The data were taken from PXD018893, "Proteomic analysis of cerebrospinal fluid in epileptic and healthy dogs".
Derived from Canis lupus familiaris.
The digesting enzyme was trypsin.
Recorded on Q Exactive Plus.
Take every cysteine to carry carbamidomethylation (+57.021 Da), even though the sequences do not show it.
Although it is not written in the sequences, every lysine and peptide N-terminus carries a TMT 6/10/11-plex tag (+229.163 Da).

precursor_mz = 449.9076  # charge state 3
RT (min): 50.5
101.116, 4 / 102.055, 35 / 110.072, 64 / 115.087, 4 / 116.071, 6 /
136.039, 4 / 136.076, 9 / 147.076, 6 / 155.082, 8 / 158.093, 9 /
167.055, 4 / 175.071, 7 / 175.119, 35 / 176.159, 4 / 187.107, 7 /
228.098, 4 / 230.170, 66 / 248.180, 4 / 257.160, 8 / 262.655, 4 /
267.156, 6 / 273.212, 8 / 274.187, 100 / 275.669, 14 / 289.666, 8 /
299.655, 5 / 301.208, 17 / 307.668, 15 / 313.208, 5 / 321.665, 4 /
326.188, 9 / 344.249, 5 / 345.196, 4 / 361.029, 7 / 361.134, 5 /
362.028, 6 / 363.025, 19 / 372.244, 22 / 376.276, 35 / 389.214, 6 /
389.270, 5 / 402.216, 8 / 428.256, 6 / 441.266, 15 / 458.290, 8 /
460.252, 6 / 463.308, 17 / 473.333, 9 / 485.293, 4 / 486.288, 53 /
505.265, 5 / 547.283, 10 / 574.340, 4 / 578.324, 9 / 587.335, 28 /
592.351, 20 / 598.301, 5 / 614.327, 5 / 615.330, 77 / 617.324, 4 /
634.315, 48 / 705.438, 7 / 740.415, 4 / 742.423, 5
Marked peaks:
y1: 175.119
y2: 274.187
y3: 389.214
y4: 460.252
y5: 547.283
y6: 634.315
b1: 301.208
b2: 372.244
b3: 486.288
b4: 615.330
y1-NH3: 158.093
y2-NH3: 257.160
b4-NH3: 598.301
a1: 273.212
a2: 344.249
a3: 458.290
a4: 587.335
int. SS-CO: 147.076
int. SS: 175.071
int. VS: 187.107
int. SSAD: 361.134
imm(E): 102.055
whole tag: 230.170
Peptide matches:
  AANEVSSADVR	99%
Modifications: only the fixed ones
Calculated monoisotopic mass: 1346.6993 Da
Bonds covered: 10 of 10
Stretches of unproven order: none